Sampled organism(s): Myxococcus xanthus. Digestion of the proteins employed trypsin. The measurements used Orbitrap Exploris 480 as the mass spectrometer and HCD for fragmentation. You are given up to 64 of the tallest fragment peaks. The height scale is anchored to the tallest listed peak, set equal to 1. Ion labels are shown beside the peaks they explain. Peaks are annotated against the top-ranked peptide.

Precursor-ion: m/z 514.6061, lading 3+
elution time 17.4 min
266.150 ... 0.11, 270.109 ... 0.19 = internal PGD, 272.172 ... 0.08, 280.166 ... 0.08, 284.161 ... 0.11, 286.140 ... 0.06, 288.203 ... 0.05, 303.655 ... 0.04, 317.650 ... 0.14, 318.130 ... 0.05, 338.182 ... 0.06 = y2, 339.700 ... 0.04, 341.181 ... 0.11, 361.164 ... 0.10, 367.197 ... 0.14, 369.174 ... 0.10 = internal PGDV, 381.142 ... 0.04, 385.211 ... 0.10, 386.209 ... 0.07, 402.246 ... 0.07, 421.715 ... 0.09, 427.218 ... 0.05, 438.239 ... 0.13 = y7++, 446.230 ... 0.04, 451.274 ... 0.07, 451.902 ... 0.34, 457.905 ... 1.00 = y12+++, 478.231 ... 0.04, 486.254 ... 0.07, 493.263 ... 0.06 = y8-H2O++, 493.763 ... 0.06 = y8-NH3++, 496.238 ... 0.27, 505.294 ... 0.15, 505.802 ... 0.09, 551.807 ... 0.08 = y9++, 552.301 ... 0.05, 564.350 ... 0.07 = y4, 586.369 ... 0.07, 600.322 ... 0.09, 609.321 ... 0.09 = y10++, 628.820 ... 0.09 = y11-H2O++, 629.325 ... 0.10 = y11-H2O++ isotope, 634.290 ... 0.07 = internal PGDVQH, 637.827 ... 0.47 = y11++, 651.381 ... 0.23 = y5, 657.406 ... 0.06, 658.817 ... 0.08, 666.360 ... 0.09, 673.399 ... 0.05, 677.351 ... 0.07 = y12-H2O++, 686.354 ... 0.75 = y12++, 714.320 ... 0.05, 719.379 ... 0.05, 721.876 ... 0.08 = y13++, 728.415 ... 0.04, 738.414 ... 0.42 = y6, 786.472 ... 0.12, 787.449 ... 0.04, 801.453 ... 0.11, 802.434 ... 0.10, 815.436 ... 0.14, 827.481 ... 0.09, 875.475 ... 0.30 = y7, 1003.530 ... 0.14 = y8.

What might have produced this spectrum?
VAPGDVQHSSLLYR, firm, 99%